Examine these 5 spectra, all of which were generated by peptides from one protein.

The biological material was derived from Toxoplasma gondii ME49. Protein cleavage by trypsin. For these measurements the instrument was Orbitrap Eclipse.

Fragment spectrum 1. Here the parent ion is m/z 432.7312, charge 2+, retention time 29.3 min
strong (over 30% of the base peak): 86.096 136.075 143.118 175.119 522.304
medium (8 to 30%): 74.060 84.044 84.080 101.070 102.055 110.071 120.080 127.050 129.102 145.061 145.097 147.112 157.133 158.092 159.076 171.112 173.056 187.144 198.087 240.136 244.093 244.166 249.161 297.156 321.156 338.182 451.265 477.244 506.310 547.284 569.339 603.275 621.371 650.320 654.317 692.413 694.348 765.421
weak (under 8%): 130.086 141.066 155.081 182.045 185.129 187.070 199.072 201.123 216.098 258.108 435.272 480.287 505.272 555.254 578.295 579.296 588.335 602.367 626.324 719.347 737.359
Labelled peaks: 175.119 [y1]; 338.182 [y2]; 451.265 [y3]; 522.304 [y4]; 621.371 [y5]; 692.413 [y6]; 173.056 [b2]; 244.093 [b3]; 158.092 [y1-NH3]; 321.156 [y2-NH3]; 505.272 [y4-NH3]; 145.061 [a2]; 216.098 [a3]; 143.118 [internal-AV-CO]; 157.133 [internal-AL-CO]; 159.076 [internal-DA-CO]; 171.112 [internal-AV]; 185.129 [internal-AL]; 187.070 [internal-DA]; 86.096 [imm(L/I)]; 136.075 [imm(Y)]
Plausible peptides:
#1 GDAVALYR	99%

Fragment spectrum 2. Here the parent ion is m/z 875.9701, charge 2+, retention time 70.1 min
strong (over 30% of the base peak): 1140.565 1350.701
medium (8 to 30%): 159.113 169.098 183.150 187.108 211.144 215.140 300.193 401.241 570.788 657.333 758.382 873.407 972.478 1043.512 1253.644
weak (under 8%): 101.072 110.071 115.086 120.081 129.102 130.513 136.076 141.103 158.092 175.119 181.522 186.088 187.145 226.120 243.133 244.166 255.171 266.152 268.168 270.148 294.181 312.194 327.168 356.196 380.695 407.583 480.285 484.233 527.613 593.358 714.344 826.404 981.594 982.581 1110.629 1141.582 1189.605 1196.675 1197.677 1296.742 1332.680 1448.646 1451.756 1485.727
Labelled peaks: 175.119 [y1]; 657.333 [y6]; 758.382 [y7]; 873.407 [y8]; 972.478 [y9]; 1043.512 [y10]; 1140.565 [y11]; 570.788 [y11^2]; 1253.644 [y12]; 1350.701 [y13]; 1451.756 [y14]; 187.108 [b2]; 300.193 [b3]; 401.241 [b4]; 158.092 [y1-NH3]; 1332.680 [y13-H2O]; 169.098 [b2-H2O]; 480.285 [b5-H2O]; 159.113 [a2]; 183.150 [internal-PL-CO]; 186.088 [internal-QG]; 187.145 [internal-LT-CO]; 211.144 [internal-PL]; 215.140 [internal-LT]; 226.120 [internal-PQ]; 268.168 [internal-PAV]; 294.181 [internal-LTP-H2O]; 312.194 [internal-LTP]; 327.168 [internal-TPQ]; 101.072 [imm(Q)]
Plausible peptides:
#1 SVLTPLPAVDTPQGAER	99%

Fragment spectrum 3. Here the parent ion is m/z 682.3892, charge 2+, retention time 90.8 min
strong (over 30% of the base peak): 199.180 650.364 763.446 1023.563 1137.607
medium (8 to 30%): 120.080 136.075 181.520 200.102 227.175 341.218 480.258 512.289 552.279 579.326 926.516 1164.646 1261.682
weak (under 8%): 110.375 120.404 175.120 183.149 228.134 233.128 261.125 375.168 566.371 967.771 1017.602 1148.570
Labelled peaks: 175.120 [y1]; 480.258 [y4]; 579.326 [y5]; 650.364 [y6]; 763.446 [y7]; 926.516 [y8]; 1023.563 [y9]; 512.289 [y9^2]; 1137.607 [y10]; 227.175 [b2]; 341.218 [b3]; 199.180 [a2]; 228.134 [internal-IN]; 233.128 [internal-PY-CO]; 261.125 [internal-PY]; 375.168 [internal-NPY]; 120.080 [imm(F)]; 136.075 [imm(Y)]
Plausible peptides:
#1 IINPYLAVASFR	99%

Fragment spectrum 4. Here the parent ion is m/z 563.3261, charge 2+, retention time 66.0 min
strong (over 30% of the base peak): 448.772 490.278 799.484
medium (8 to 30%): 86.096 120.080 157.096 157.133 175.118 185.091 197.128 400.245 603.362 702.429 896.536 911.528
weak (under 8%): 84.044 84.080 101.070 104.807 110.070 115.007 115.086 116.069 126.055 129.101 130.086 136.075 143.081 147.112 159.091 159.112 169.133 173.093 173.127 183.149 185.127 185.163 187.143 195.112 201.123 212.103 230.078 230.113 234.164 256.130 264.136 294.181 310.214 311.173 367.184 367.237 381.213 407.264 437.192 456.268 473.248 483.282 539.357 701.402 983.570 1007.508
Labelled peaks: 175.118 [y1]; 490.278 [y4]; 603.362 [y5]; 702.429 [y6]; 799.484 [y7]; 400.245 [y7^2]; 896.536 [y8]; 448.772 [y8^2]; 983.570 [y9]; 143.081 [b2]; 230.113 [b3]; 473.248 [y4-NH3]; 483.282 [y9-H2O^2]; 212.103 [b3-H2O]; 115.086 [a2]; 157.096 [internal-SP-CO]; 169.133 [internal-PV-CO]; 185.091 [internal-SP]; 195.112 [internal-PP]; 197.128 [internal-PV]; 256.130 [internal-ASP]; 294.181 [internal-PPV]; 310.214 [internal-PVL]; 381.213 [internal-SPPV]; 407.264 [internal-PPVL]; 86.096 [imm(L/I)]; 120.080 [imm(F)]
Plausible peptides:
#1 AASPPVLPAFR	99%

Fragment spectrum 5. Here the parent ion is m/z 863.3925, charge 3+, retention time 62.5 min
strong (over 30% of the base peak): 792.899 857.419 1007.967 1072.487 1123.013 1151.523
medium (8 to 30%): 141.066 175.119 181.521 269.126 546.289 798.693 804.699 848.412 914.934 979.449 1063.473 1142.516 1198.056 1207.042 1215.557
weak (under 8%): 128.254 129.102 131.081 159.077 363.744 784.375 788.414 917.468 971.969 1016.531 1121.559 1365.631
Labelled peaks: 175.119 [y1]; 546.289 [y4]; 788.414 [y6]; 917.468 [y7]; 1016.531 [y8]; 792.899 [y13^2]; 857.419 [y14^2]; 914.934 [y15^2]; 979.449 [y16^2]; 1007.967 [y17^2]; 1072.487 [y18^2]; 1123.013 [y19^2]; 1151.523 [y20^2]; 1215.557 [y21^2]; 159.077 [b2]; 848.412 [y14-H2O^2]; 1063.473 [y18-H2O^2]; 1142.516 [y20-H2O^2]; 1207.042 [y21-NH3^2]; 141.066 [b2-H2O]; 269.126 [b3-H2O]; 131.081 [a2]
Plausible peptides:
#1 GTQGTEGEDEPARDEVELEELER	99%

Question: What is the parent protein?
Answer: SAC3/GANP/THP3 conserved domain-containing protein (TGME49_211700, A0A125YXH3).